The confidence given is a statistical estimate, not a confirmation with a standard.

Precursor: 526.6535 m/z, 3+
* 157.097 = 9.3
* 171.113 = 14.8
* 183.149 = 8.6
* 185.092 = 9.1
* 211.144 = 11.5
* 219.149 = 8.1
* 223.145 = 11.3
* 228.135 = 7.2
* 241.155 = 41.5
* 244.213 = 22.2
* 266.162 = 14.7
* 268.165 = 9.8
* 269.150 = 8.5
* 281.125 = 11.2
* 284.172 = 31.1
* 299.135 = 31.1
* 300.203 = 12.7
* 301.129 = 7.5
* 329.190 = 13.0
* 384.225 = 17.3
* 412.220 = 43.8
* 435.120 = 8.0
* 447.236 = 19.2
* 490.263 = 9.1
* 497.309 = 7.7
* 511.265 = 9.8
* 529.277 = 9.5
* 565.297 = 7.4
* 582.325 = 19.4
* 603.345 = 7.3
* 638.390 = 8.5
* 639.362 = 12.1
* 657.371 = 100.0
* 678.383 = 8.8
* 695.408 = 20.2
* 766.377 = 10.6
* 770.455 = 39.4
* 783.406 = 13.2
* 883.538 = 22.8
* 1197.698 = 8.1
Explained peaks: 284.172 y2, 447.236 y3, 657.371 y5, 329.190 y5^2, 770.455 y6, 883.538 y7, 1197.698 y10, 171.113 b2, 582.325 b6, 695.408 b7, 266.162 y2-18, 639.362 y11-17^2, 565.297 b6-17, 678.383 b7-17, 157.097 internal PS-28, 183.149 internal IP-28, 185.092 internal PS, 211.144 internal IP, 228.135 internal NL, 268.165 internal GIP, 281.125 internal PSN-18, 299.135 internal PSN, 301.129 internal YH, 412.220 internal IPSN, 511.265 internal PLYH, 638.390 internal PSNLII
Rank 1: LGIPSNLIIPLYHK
Certainty: very strong, 99%
PTMs: none
Elemental formula: C76H124N18O18
Theoretical neutral mass: 1576.9341 Da
Precursor mass error: +2.9 ppm
Explained intensity: 73%
Cleavages seen: 8 of 13
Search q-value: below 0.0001
Taxon: Entamoeba histolytica

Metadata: The specimen is from Entamoeba histolytica HM-1:IMSS. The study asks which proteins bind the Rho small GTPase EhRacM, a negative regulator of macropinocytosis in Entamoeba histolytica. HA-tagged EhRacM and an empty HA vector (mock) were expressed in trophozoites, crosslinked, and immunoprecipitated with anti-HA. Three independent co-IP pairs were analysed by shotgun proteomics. Digested with trypsin. Data were collected on Orbitrap Fusion Lumos.